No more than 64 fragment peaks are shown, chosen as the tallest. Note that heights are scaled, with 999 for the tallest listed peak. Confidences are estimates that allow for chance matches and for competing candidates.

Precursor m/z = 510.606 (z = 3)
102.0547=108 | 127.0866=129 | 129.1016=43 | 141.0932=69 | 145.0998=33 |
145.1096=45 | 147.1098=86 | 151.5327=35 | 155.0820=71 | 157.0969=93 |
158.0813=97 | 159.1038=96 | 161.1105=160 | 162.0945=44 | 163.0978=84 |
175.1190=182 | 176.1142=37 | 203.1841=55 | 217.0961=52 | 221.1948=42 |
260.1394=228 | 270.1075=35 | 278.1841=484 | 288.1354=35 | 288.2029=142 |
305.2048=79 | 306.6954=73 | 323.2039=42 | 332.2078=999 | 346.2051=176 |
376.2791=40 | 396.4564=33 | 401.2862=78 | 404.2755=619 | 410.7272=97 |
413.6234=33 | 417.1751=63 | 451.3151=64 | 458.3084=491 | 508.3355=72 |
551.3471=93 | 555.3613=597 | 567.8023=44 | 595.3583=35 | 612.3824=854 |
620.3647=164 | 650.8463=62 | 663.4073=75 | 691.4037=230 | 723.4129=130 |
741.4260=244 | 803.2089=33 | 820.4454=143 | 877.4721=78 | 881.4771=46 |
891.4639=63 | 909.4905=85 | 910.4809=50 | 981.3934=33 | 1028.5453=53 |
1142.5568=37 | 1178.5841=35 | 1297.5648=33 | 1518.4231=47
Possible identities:
#1 [iTRAQ8plex]-VFS[Phospho]AEGPGLIR [almost certain]
Modified residues: an iTRAQ 8-plex tag on the N-terminus and phosphorylation on S3 | Chemical formula: C59[13C]7H109N17[15N]O21P | Theoretical neutral mass: 1528.7957 Da | Matched intensity: 51% | Bond coverage: 8 of 10
What each peak is: 102.0547 -> imm. E; 127.0866 -> internal-GP-CO; 155.0820 -> internal-GP; 175.1190 -> y1; 278.1841 -> y5²⁺; 288.2029 -> y2; 306.6954 -> y6²⁺; 401.2862 -> y3; 458.3084 -> y4; 551.3471 -> b2; 555.3613 -> y5; 595.3583 -> y6-NH3; 612.3824 -> y6; 620.3647 -> b3-H3PO4; 691.4037 -> b4-H3PO4; 723.4129 -> y7-H2O; 741.4260 -> y7; 820.4454 -> b5-H3PO4; 877.4721 -> b6-H3PO4; 881.4771 -> y9-H3PO4; 1028.5453 -> y10-H3PO4

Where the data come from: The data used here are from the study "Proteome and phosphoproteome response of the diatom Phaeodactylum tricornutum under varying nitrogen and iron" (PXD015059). This sample is of Phaeodactylum tricornutum origin. Recorded for this sample: material: cells; fraction: fraction 1. Acquisition was done on LTQ Orbitrap Velos.